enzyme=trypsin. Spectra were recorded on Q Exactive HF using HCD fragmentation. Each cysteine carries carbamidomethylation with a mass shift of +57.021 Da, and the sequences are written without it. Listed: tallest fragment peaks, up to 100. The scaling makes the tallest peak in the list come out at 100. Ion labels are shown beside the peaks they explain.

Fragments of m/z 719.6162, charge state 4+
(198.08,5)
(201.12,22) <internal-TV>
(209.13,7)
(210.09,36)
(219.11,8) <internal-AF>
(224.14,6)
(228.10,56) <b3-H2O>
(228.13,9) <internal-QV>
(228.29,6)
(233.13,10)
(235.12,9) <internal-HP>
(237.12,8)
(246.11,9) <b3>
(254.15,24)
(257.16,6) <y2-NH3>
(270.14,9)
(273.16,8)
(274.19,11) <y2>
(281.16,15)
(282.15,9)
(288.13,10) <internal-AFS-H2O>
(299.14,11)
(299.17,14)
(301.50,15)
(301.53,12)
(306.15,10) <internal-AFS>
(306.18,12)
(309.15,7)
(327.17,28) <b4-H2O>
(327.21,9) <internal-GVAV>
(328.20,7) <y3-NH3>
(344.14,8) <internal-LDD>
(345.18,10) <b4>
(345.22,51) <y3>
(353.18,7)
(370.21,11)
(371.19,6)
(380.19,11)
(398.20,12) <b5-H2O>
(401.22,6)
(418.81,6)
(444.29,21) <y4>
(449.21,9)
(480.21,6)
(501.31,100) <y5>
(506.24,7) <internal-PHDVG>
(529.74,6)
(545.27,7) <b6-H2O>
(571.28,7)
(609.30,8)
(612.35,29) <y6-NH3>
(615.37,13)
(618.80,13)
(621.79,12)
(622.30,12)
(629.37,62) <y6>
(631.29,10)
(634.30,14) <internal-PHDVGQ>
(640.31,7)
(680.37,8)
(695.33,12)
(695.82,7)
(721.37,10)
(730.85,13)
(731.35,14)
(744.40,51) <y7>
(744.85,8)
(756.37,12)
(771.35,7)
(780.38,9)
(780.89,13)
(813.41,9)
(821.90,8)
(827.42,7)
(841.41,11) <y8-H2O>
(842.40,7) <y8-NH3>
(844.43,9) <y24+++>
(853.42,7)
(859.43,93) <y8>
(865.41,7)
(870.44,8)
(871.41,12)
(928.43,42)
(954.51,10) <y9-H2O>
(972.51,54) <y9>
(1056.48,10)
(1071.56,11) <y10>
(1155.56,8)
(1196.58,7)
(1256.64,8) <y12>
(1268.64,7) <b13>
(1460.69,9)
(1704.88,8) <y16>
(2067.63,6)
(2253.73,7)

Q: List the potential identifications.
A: GSTVAFSVDGIHPHDVGQVLDDQGVAVR
Confidence in the match: 99%

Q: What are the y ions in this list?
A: y2, y3, y4, y5, y6, y7, y8, y9, y10, y12, y16 and y24.

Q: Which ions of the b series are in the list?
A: b3, b4 and b13.

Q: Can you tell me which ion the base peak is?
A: Identity of m/z 501.31: y5 - the last 5 residues (GVAVR), charge 1+.